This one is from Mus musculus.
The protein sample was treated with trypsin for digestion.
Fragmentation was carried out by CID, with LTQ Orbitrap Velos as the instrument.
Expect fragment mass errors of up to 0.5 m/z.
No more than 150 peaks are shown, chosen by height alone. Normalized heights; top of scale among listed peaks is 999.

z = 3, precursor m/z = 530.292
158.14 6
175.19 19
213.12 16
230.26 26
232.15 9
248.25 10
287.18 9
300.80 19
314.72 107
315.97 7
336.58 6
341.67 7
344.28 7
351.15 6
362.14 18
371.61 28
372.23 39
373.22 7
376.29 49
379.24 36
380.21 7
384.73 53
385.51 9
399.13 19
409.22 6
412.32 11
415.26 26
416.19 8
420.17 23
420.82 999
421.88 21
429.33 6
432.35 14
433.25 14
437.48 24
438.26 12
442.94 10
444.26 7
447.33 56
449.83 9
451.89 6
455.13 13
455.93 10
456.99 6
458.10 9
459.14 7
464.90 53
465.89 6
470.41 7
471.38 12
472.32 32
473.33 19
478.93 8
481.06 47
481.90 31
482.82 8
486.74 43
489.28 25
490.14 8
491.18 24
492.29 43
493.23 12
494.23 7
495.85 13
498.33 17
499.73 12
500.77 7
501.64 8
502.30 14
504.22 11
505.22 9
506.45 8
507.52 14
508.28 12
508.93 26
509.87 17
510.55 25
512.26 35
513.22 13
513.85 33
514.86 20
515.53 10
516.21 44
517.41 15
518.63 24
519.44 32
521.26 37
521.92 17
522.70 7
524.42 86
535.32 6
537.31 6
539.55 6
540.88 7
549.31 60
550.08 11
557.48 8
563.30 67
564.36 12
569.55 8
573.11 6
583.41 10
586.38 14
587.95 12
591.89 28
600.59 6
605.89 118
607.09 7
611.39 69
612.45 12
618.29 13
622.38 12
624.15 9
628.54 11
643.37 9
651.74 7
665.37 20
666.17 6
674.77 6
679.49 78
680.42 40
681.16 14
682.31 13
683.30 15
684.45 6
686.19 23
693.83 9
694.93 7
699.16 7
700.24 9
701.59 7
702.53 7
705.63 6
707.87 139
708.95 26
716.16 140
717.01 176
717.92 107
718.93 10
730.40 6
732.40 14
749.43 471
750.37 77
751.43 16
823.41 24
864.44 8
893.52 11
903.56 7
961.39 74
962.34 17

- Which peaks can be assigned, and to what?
  379.24 y3+ +FGR; 492.29 y4+ +I; 563.30 y5+ +A; 749.43 y6+ +W; 961.39 y8+ +PD; 415.26 b2+ +[TMT6plex]-GQ; 314.72 b4++ +GR; 420.82 b6++ +PD; 513.85 b7++ +W; 549.31 b8++ +A; 605.89 b9++ +I; 679.49 b10++ +F; 707.87 b11++ +G; 611.39 b4-NH3+; 524.42 parent-H2O+++; 380.21 y3+ M+1; 416.19 b2+ M+1; 493.23 y4+ M+1; 564.36 y5+ M+1; 612.45 b4-NH3+ M+1; 750.37 y6+ M+1; 962.34 y8+ M+1

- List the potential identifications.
  [TMT6plex]-GQGRPDWAIFGR
Confidence: 99%
Other possibilities: n/a

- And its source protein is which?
  Supervillin (Svil, Q8K4L3), residues 1610 to 1621.